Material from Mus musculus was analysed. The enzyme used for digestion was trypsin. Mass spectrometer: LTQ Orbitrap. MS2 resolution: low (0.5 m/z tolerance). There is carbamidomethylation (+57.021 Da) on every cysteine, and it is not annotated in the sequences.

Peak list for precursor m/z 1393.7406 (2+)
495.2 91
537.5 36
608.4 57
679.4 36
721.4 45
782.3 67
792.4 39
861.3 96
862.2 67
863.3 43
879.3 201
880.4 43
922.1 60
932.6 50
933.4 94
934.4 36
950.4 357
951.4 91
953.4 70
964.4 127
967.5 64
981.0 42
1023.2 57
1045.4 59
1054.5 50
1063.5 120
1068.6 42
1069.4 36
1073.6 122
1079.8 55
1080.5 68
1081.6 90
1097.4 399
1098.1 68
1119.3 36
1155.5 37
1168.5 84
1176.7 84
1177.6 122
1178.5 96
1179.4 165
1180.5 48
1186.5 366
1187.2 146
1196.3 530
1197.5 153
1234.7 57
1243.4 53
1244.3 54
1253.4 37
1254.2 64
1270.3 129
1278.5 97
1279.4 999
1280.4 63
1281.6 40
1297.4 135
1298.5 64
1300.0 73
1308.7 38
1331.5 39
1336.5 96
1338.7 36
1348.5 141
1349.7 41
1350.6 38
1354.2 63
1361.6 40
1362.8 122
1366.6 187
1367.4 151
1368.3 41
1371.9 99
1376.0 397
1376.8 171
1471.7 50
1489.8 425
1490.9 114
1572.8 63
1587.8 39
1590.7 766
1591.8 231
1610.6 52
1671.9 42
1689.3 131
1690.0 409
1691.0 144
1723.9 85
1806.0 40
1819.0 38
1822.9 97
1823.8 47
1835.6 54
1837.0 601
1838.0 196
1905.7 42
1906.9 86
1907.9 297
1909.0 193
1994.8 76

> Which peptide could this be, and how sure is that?
NDANPETHAFVTSPEIVTALAIAGTLK[+6.0201]
How sure: 99%
Competing matches: none

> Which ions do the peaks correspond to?
495.2 = y5, 608.4 = y6, 679.4 = y7, 792.4 = y8, 861.3 = b8-H2O, 879.3 = b8, 880.4 = b8 isotope, 933.4 = b9-NH3, 934.4 = b9-NH3 isotope, 950.4 = b9, 951.4 = b9 isotope, 964.4 = y10, 1023.2 = y20++, 1063.5 = y11, 1073.6 = y21++, 1080.5 = b10-NH3, 1097.4 = b10, 1168.5 = a11, 1176.7 = y12, 1177.6 = y23-H2O++, 1179.4 = b11-NH3, 1180.5 = b11-NH3 isotope, 1186.5 = y23++, 1196.3 = b11, 1197.5 = b11 isotope, 1270.3 = y25-H2O++, 1279.4 = y25++ or b12-H2O, 1297.4 = b12, 1298.5 = b12 isotope, 1366.6 = b13-H2O, 1367.4 = b13-H2O isotope, 1471.7 = y15-H2O, 1489.8 = y15, 1490.9 = y15 isotope, 1572.8 = y16-H2O, 1590.7 = y16, 1591.8 = y16 isotope, 1610.6 = b15, 1671.9 = y17-H2O, 1690.0 = y17, 1691.0 = y17 isotope, 1723.9 = b16, 1819.0 = y18-H2O, 1822.9 = b17, 1823.8 = b17 isotope, 1837.0 = y18, 1838.0 = y18 isotope, 1905.7 = b18-H2O, 1906.9 = b18-NH3, 1907.9 = y19, 1909.0 = y19 isotope, 1994.8 = b19

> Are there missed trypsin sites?
No, none.

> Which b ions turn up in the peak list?
b8, b9, b10, b11, b12, b15, b16, b17 and b19.

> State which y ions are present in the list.
y5, y6, y7, y8, y10, y11, y12, y15, y16, y17, y18, y19, y20, y21 and y23.

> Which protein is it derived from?
Aconitate hydratase, mitochondrial (Aco2, Q99KI0), residues 480 to 506.